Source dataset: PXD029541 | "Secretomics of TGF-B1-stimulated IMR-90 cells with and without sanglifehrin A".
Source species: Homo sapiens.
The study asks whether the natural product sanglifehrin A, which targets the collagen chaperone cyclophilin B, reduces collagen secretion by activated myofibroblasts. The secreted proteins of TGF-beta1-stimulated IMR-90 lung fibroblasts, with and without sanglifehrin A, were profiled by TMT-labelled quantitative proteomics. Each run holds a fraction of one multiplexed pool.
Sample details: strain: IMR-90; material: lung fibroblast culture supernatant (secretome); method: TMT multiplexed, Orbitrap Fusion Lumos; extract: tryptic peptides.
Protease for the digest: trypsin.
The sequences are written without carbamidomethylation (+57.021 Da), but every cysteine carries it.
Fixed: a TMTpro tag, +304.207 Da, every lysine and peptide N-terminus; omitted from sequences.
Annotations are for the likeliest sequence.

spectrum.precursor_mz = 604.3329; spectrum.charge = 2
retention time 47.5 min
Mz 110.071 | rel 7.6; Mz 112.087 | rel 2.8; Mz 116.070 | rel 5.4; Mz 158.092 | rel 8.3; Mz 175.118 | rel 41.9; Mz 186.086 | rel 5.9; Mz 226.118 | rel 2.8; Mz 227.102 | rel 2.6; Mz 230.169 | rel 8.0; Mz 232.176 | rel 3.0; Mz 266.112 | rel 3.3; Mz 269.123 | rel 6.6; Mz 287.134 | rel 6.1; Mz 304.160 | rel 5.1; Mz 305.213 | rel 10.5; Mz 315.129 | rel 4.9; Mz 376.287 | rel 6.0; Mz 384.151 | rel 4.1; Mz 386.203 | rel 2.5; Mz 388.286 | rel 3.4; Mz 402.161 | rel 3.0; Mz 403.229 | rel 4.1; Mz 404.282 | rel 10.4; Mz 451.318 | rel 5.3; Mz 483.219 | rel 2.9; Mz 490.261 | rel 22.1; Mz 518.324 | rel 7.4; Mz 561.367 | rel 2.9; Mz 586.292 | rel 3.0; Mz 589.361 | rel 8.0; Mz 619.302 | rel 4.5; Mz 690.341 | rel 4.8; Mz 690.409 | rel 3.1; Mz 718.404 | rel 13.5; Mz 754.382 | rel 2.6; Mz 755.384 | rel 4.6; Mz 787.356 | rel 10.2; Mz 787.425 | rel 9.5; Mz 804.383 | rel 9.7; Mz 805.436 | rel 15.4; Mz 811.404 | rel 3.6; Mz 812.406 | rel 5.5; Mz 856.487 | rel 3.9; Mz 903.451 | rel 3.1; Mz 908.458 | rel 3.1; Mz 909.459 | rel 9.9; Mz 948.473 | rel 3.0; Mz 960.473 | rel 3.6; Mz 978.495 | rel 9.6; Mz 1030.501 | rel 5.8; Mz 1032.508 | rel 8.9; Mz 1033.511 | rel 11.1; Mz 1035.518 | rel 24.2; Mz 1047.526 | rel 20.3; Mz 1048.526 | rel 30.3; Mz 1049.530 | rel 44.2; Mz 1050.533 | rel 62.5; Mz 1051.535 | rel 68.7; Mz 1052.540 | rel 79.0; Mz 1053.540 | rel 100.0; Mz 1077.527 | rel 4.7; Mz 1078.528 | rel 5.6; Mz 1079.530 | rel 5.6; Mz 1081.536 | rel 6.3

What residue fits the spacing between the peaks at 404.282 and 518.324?
With a residue mass of 114.043, asparagine (N) matches the gap of 114.042.

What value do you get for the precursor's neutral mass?
Neutral mass = 2 × (m/z − 1.00728) = 1206.651 Da.

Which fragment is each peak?
175.12: y1 | 490.26: y4 | 805.44: b5 | 718.40: b4 | 305.21: cleaved tag | 404.28: b1 | 787.36: y7-NH3 | 804.38: y7 | 787.43: b5-H2O | 158.09: y1-NH3 | 589.36: b3 | 518.32: b2 | 287.13: y2-NH3 | 376.29: a1 | 304.16: y2 | 315.13: internal NAE | 690.34: y6 | 619.30: y5 | 403.23: y3 | 690.41: a4 | 402.16: internal NAES | 561.37: a3 | 112.09: immonium R-NH3 | 386.20: y3-NH3

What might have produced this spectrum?
VNAESVER
How sure: 0.99

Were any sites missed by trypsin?
No missed sites.

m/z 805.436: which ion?
The ion b5 accounts for m/z 805.436: the first 5 residues (VNAES), charge 1+.

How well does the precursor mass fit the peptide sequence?
-1.4 ppm, based on a calculated m/z of 604.3337.

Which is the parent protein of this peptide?
Tumor necrosis factor receptor superfamily member 11B (TNFRSF11B, O00300), residues 232 to 239.